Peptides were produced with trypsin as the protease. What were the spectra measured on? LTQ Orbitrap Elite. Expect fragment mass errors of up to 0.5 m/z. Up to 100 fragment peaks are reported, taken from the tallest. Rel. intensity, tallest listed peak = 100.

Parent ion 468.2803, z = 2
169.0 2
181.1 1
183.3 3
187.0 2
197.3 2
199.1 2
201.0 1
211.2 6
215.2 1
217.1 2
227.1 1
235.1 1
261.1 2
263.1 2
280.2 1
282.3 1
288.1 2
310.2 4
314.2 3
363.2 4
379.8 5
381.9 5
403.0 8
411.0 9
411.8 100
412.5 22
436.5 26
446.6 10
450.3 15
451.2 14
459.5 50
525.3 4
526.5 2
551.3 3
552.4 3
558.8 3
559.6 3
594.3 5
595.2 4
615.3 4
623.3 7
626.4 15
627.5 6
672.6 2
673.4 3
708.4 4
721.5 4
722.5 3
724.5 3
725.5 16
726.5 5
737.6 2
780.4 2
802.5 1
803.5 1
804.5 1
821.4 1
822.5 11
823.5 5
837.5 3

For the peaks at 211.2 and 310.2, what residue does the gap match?
Taking the difference yields 99.0, in agreement with valine (V), residue mass 99.1.

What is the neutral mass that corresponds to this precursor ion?
934.546 Da, i.e. (m/z − 1.00728) × 2.

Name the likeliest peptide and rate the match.
IPVTLNM(ox)K(+4)
Reliability: firm, 99%

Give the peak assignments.
525.3	y(4)
626.4	y(5)
725.5	y(6)
822.5	y(7)
411.8	y(7)++
211.2	b(2)
310.2	b(3)
708.4	y(6)-NH3
403.0	y(7)-H2O++
183.3	a(2)
459.5	p-H2O++
627.5	y(5) M+1
726.5	y(6) M+1
823.5	y(7) M+1

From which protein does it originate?
Acyl-protein thioesterase 2 (LYPLA2, O95372), residues 62 to 69.

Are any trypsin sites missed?
None were missed.

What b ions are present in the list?
b2 and b3.